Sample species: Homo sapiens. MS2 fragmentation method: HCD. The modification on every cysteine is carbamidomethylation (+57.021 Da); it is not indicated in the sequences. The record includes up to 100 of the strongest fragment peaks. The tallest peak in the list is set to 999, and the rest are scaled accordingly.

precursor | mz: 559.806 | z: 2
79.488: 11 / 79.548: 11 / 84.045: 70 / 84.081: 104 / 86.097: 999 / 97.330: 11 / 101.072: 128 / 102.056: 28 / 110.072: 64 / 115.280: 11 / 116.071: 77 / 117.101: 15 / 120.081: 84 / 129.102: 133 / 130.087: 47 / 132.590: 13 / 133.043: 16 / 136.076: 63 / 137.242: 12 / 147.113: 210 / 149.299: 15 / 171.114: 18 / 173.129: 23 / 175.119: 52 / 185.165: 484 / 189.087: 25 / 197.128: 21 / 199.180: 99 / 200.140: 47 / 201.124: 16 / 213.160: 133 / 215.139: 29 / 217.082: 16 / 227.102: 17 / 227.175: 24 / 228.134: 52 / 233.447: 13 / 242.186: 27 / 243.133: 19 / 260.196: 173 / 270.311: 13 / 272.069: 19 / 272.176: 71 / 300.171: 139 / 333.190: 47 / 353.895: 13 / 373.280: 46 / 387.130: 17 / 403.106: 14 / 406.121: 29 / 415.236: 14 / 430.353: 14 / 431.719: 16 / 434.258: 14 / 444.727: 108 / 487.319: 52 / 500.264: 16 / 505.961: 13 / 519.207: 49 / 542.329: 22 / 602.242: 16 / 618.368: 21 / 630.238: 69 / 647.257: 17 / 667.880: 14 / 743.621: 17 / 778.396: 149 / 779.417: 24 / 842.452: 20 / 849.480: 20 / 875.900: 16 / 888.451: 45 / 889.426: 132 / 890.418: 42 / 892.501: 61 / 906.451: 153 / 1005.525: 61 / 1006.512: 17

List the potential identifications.
IVQCMNLIK [99%]

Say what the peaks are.
84.045 Imm-Q-NH3, 84.081 Imm-K-NH3, 86.097 Imm-L/I, 101.072 Imm-Q, 129.102 y1-H2O+, 130.087 y1-NH3+, 133.043 Imm-C(cam), 147.113 y1+, 185.165 a2+, 199.180 LI-CO internal, 200.140 VQ-CO internal, 213.160 b2+, 227.175 LI internal, 228.134 VQ internal, 242.186 y2-H2O+, 260.196 y2+, 373.280 y3+, 406.121 CMN internal, 487.319 y4+, 519.207 VQCM internal, 618.368 y5+, 778.396 y6+, 889.426 y7-NH3+, 906.451 y7+, 1005.525 y8+

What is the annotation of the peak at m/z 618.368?
That's y5+ at m/z 618.368, in other words the last 5 residues (MNLIK), charge 1+.

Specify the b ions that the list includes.
b2.

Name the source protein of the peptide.
Importin-11 (IPO11, Q9UI26), residues 317 to 325.